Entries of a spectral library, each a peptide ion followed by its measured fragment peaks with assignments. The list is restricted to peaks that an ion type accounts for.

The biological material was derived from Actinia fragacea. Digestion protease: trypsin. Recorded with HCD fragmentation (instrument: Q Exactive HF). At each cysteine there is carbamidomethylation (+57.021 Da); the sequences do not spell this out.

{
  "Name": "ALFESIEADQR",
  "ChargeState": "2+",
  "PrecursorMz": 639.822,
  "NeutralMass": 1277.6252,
  "data": [[102.055, 8, "imm E"], [120.080, 91, "imm F"], [157.133, 52, "a2"], [175.118, 13, "y1"], [185.128, 39, "b2"], [303.176, 62, "y2"], [312.153, 8, "internal ESI-H2O"], [330.164, 8, "internal ESI"], [332.196, 11, "b3"], [346.138, 6, "internal FES-H2O"], [364.149, 11, "internal FES"], [418.202, 7, "y3"], [459.205, 15, "internal ESIE"], [489.239, 15, "y4"], [618.280, 44, "y5"], [731.365, 30, "y6"], [818.396, 100, "y7"], [929.422, 11, "y8-H2O"], [947.438, 59, "y8"], [1094.506, 43, "y9"]]
}
Certainty: probable

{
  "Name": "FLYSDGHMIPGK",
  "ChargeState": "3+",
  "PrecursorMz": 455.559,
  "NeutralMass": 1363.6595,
  "data": [[110.071, 5, "imm H"], [120.080, 100, "imm F"], [129.102, 11, "y1-H2O"], [130.086, 7, "y1-NH3"], [136.075, 42, "imm Y"], [147.112, 11, "y1"], [155.081, 3, "internal PG"], [183.148, 3, "internal IP-CO"], [186.123, 4, "y2-H2O"], [204.134, 11, "y2"], [211.143, 3, "internal IP"], [223.107, 8, "internal YS-CO"], [233.164, 42, "a2"], [249.159, 7, "internal LY-CO"], [251.102, 2, "internal YS"], [261.159, 8, "b2"], [269.105, 2, "internal HM"], [277.153, 2, "internal LY"], [283.176, 2, "y3-H2O"], [301.185, 44, "y3"], [326.127, 2, "internal GHM"], [341.686, 4, "y6++"], [370.197, 4, "y7++"], [397.146, 2, "internal SDGH"], [414.270, 3, "y4"], [427.711, 3, "y8++"], [439.207, 3, "internal GHMI"], [441.152, 3, "internal DGHM"], [471.227, 6, "y9++"], [545.310, 5, "y5"], [552.758, 8, "y10++"], [739.386, 4, "y7"], [854.412, 3, "y8"], [941.440, 8, "y9"]]
}
Certainty: secure

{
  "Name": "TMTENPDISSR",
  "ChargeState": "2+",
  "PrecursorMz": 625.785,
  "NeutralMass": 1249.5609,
  "data": [[102.055, 3, "imm E"], [104.053, 4, "imm M"], [175.118, 9, "y1"], [185.091, 4, "internal PD-CO"], [203.101, 8, "internal TE-CO"], [205.100, 62, "a2"], [213.086, 5, "internal PD"], [231.096, 15, "internal TE"], [233.094, 34, "b2"], [244.091, 4, "internal EN"], [262.150, 7, "y2"], [316.131, 10, "b3-H2O"], [327.128, 5, "internal NPD"], [334.140, 8, "b3"], [337.674, 5, "y6++"], [345.139, 12, "internal TEN"], [349.183, 15, "y3"], [445.171, 6, "b4-H2O"], [462.265, 27, "y4"], [559.213, 3, "b5-H2O"], [566.257, 4, "y10-H2O++"], [577.290, 7, "y5"], [616.783, 3, "precursor-H2O++"], [657.316, 3, "y6-NH3"], [674.343, 100, "y6"], [771.358, 4, "y7-NH3"], [788.386, 46, "y7"], [917.428, 33, "y8"], [1018.475, 85, "y9"]]
}
Certainty: secure

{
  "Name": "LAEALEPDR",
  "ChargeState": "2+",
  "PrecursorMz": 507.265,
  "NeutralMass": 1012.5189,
  "data": [[102.055, 36, "imm E"], [157.133, 80, "a2"], [175.118, 96, "y1"], [185.128, 90, "b2"], [387.197, 93, "y3"], [516.237, 55, "y4"], [629.320, 39, "y5"], [700.357, 74, "y6"], [829.402, 100, "y7"], [900.437, 65, "y8"]]
}
Certainty: secure

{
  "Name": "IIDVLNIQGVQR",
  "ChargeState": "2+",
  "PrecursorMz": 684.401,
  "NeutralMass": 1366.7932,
  "data": [[101.071, 13, "imm Q"], [129.102, 19, "internal GV-CO"], [157.096, 11, "internal GV"], [175.118, 21, "y1"], [199.180, 68, "a2"], [201.122, 22, "internal ID-CO"], [227.174, 33, "b2"], [228.133, 21, "internal LN"], [229.117, 14, "internal ID"], [328.186, 14, "internal IDV"], [342.201, 65, "b3"], [413.274, 13, "a4"], [441.269, 15, "b4"], [459.266, 22, "y4"], [587.321, 42, "y5"], [700.405, 26, "y6"], [797.416, 14, "y7-NH3"], [814.450, 68, "y7"], [927.531, 70, "y8"], [1026.592, 29, "y9"], [1124.598, 14, "y10-NH3"], [1141.628, 100, "y10"]]
}
Certainty: secure

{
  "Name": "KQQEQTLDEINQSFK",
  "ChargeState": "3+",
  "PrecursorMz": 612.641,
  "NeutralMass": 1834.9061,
  "data": [[101.071, 17, "imm Q"], [102.055, 38, "imm E"], [120.081, 31, "b2-H2O++"], [129.102, 100, "y1-H2O"], [130.086, 17, "y1-NH3"], [147.112, 47, "y1"], [294.180, 11, "y2"], [363.182, 11, "b6-H2O++"], [372.186, 16, "b6++"], [385.217, 12, "b3"], [492.243, 12, "y4-NH3"], [509.270, 14, "y4"], [514.259, 15, "b4"], [606.285, 12, "y5-NH3"], [623.311, 59, "y5"], [642.314, 27, "b5"], [725.352, 36, "b6-H2O"], [736.395, 40, "y6"], [743.363, 36, "b6"], [847.422, 12, "y7-H2O"], [856.449, 10, "b7"], [865.437, 25, "y7"], [962.454, 8, "y8-H2O"], [963.434, 8, "y8-NH3"], [971.474, 11, "b8"], [980.464, 90, "y8"], [1093.543, 13, "y9"]]
}
Certainty: secure